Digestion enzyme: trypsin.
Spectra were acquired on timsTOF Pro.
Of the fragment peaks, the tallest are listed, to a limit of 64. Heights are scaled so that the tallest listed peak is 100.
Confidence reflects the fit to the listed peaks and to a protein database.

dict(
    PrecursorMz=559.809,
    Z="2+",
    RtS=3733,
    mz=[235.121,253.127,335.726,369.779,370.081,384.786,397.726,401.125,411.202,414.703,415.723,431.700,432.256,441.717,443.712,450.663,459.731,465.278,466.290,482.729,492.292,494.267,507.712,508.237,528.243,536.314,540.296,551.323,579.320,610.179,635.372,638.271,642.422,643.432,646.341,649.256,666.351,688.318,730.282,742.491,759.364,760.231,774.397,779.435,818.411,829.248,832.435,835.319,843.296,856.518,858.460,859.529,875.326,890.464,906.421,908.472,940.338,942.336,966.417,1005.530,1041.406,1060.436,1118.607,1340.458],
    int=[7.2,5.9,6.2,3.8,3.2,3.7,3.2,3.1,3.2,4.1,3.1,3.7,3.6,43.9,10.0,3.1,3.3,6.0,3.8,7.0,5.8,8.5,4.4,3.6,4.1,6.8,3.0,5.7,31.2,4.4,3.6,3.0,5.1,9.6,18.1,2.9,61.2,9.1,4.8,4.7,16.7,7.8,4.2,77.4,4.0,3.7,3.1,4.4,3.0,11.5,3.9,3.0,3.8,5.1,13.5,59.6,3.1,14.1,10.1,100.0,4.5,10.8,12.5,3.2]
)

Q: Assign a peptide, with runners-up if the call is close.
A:
- IPELSSFVAR	0.99

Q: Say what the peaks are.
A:
492.29	y4
579.32	y5
666.35	y6
779.44	y7
908.47	y8
1005.53	y9
540.30	b5
774.40	b7
890.46	y8-H2O
494.27	y9-H2O++
1118.61	precursor

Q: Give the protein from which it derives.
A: Aspartate--tRNA ligase, mitochondrial (DARS2, A6QPU5), residues 38 to 47.

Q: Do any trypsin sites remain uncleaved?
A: None.

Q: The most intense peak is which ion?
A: The peak at m/z 1005.530 is assigned to y9, which represents the last 9 residues (PELSSFVAR), charge 1+.

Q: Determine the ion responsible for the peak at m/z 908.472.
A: Identity of m/z 908.472: y8 - the last 8 residues (ELSSFVAR), charge 1+.